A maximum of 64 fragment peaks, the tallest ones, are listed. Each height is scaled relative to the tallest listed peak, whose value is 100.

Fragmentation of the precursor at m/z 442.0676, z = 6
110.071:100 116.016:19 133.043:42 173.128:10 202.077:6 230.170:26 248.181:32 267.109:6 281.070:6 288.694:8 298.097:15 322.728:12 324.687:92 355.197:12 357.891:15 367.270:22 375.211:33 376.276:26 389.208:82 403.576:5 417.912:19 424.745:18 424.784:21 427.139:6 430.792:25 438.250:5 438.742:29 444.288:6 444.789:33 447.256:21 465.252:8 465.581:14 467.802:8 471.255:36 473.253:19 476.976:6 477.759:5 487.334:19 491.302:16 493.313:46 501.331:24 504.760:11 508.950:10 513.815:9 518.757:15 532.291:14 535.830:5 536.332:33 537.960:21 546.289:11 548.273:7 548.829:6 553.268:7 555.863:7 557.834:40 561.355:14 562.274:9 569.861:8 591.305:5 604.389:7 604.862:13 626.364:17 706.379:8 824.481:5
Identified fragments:
mz,ion
110.071,imm(H)
133.043,imm(C(cam))
230.170,cleaved tag
267.109,internal-HE
298.097,internal-C(cam)H
324.687,b3^2+
367.270,y2^2+
376.276,y1
389.208,b4^2+
417.912,y6^3+
424.784,y3^2+
427.139,internal-C(cam)HE
438.742,b5^2+
471.255,y7^3+
493.313,y4^2+
508.950,y8^3+
518.757,b6^2+
537.960,y9^3+
548.829,y5-18^2+
553.268,b7-18^2+
557.834,y5^2+
562.274,b7^2+
591.305,y10^3+
626.364,y6^2+
706.379,y7^2+
First choice: (tmt)-RFDEVC(cam)SLC(cam)HEHDK(tmt)K(tmt), firm, 99%
Chemical formula: C105[13C]12H186N29[15N]3O33S2; Precursor mass error: +0.2 ppm; Intensity explained: 57%; Bonds covered: 12 of 14

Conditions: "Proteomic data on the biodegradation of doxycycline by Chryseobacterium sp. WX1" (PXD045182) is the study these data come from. The sample was taken from Chryseobacterium sp. P567. Sample conditions: strain: WX1; material: cells; time: 24 h; medium: doxycycline degradation medium. Peptides were generated by digestion with trypsin. Spectra were acquired by HCD fragmentation; the instrument was Orbitrap Exploris 480.